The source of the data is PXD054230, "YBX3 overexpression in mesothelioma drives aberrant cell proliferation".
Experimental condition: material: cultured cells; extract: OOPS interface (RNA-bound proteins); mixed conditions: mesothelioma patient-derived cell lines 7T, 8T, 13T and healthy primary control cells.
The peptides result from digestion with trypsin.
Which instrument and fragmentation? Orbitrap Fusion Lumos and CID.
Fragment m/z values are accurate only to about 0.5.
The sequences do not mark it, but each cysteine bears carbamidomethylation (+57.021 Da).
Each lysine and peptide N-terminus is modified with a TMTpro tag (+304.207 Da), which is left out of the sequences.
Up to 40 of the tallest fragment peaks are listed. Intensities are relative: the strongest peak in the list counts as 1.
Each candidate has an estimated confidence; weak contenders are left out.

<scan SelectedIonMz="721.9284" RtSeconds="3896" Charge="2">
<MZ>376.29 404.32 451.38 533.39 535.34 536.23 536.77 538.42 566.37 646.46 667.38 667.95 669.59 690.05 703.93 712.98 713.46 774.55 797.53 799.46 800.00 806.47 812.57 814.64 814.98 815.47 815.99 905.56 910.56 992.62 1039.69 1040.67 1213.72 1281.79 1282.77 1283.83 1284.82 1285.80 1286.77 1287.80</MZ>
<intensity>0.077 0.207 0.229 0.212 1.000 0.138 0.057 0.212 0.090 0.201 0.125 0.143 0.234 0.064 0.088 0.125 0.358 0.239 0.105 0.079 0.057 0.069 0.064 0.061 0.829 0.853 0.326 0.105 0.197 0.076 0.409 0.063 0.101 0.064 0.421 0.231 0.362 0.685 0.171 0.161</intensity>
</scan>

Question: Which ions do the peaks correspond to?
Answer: y1 +K = 451.38, y2 +S = 538.42, y3 +M = 669.59, y4 +Q = 797.53, y5 +L = 910.56, y6 +E = 1039.69, b1 +V = 404.32, b2 +E = 533.39, b3 +L = 646.46, b4 +Q = 774.55, b5 +M = 905.56, b6 +S = 992.62, a1 = 376.29, prec-H2O^2 = 712.98, y6 iso1 = 1040.67

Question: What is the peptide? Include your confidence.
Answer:
1) VELQMSK 99%

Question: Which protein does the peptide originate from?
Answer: Plexin domain-containing protein 2 (PLXDC2, Q6UX71), residues 307 to 313.

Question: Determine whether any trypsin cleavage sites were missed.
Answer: No, none.